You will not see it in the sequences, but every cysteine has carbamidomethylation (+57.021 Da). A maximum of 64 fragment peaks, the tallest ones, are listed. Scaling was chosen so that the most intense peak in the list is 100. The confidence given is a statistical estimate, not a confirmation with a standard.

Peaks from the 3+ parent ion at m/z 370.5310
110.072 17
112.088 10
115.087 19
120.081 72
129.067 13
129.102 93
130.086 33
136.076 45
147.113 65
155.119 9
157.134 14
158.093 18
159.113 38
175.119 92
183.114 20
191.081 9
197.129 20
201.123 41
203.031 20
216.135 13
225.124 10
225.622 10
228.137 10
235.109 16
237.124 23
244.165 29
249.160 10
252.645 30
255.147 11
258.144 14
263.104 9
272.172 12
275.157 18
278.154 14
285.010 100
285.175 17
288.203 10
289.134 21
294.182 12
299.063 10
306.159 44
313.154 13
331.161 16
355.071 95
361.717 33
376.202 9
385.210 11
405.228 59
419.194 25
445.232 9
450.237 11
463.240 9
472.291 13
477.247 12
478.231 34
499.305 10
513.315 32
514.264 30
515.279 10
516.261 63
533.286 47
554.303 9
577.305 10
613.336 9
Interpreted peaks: 175.119 y1 | 306.159 y2 | 405.228 y3 | 533.286 y4 | 216.135 b2 | 331.161 b3 | 478.231 b4 | 577.305 b5 | 158.093 y1-NH3 | 289.134 y2-NH3 | 515.279 y4-H2O | 516.261 y4-NH3 | 313.154 b3-H2O | 450.237 a4 | 112.088 immonium R-NH3 | 120.081 immonium F
Candidate: SKDFVQVMR
Probability: 0.99
Modifications: none; Chemical formula: C48H80N14O14S; Monoisotopic mass: 1108.5699 Da; Matched intensity: 32%; Bond coverage: 7 of 8; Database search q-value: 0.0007; Protein match: DNA-dependent protein kinase catalytic subunit (PRKDC, P78527); Protein positions: 2417-2425; Order not fixed by the main ion series: S1-K2

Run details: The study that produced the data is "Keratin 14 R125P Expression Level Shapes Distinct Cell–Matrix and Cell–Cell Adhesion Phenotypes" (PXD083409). The sample derives from Homo sapiens. Conditions of this sample: material: integrin adhesion complexes from keratinocytes; time: 72 h culture; extract: DTBP-crosslinked integrin adhesion complex isolation, in-gel trypsin digestion. Protease used: trypsin. Measurements were performed with Q Exactive HF as the instrument.